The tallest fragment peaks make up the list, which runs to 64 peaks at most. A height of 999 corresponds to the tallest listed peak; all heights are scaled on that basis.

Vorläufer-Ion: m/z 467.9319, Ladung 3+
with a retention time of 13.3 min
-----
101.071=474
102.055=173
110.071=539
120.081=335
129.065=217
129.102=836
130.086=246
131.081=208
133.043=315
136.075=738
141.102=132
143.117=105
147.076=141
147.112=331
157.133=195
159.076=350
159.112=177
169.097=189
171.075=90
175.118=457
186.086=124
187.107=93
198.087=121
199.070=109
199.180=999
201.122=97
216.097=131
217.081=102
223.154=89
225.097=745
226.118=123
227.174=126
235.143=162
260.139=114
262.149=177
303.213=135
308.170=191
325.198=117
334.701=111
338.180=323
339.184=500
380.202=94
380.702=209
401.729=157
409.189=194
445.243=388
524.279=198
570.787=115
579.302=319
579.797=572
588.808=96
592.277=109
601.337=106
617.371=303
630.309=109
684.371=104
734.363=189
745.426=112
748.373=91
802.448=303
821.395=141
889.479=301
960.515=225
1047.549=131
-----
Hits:
* LIQSASGQSNLKR - 99%
Mods: none | Chemical formula: C58H104N20O20 | Calculated monoisotopic mass: 1400.7736 Da | Mass error: +0.2 ppm | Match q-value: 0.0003 | Measured neutral mass: 1400.774 Da
Fragment assignments:
175.118  y1
303.213  y2
617.371  y5
745.426  y6
802.448  y7
401.729  y7^2
889.479  y8
445.243  y8^2
960.515  y9
1047.549  y10
524.279  y10^2
227.174  b2
579.302  y11-H2O^2
579.797  y11-NH3^2
199.180  a2
198.087  ASG-H2O internal
216.097  ASG internal
101.071  imm. Q

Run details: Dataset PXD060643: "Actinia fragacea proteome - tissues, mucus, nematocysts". Organism(s): Actinia fragacea. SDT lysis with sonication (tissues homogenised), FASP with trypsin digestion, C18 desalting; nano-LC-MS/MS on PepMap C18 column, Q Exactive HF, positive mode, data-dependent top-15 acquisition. Recorded for this sample: extract: SDT buffer protein extract, trypsin digest. The digestion used trypsin. For these measurements the instrument was Q Exactive HF.